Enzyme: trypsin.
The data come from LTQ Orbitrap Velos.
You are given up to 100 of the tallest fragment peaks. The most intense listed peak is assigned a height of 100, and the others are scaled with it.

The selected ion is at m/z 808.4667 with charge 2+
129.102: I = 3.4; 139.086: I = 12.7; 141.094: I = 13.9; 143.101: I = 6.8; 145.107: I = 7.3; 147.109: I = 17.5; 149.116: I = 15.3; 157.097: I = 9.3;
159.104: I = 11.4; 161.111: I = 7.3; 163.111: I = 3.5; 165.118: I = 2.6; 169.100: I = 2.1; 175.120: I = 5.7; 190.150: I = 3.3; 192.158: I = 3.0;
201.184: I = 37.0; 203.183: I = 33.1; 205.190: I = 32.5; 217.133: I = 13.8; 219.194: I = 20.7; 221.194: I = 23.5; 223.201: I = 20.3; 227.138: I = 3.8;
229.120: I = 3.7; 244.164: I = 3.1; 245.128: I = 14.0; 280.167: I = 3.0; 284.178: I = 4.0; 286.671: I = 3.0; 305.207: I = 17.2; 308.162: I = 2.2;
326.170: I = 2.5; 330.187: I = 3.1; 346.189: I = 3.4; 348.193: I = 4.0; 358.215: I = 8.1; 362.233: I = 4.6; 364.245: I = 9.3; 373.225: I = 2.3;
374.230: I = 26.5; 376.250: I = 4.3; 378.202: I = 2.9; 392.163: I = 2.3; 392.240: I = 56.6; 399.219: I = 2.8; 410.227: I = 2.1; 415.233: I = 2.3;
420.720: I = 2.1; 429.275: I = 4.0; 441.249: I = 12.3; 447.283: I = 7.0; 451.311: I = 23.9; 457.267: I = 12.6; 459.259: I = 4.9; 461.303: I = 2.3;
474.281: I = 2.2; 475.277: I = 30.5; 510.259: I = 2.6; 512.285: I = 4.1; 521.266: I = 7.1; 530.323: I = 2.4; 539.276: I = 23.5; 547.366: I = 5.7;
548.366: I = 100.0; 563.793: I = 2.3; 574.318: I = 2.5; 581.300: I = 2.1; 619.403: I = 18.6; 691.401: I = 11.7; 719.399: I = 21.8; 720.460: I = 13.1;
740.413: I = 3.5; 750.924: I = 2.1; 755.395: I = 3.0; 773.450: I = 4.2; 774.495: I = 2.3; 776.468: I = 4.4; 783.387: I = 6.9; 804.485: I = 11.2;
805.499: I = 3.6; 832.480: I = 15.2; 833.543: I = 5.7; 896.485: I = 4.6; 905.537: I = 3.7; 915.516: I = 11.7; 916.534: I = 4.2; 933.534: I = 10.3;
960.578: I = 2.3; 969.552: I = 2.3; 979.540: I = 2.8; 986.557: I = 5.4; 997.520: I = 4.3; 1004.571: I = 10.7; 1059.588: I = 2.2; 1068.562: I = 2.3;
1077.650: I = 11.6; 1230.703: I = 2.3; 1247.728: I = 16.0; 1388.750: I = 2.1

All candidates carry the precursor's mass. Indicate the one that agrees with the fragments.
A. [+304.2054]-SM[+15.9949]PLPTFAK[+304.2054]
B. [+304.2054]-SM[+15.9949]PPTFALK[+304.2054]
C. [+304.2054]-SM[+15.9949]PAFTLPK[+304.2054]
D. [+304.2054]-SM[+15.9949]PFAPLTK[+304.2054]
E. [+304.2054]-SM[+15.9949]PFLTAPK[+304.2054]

Candidate E.

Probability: 99%
Assignments:
364.245,a(1)
392.163,internal-M[+15.9949]PF
392.240,b(1)
451.311,y(1)
459.259,internal-PFLT
475.277,b(2)-CH4SO
521.266,b(2)-H2O
530.323,y(7)-H2O^2
539.276,b(2)
548.366,y(2)
619.403,y(3)
719.399,b(4)-CH4SO
720.460,y(4)
755.395,a(4)
776.468,p-CH4SO^2
783.387,b(4)
832.480,b(5)-CH4SO
833.543,y(5)
896.485,b(5)
997.520,b(6)
1068.562,b(7)
1077.650,y(7)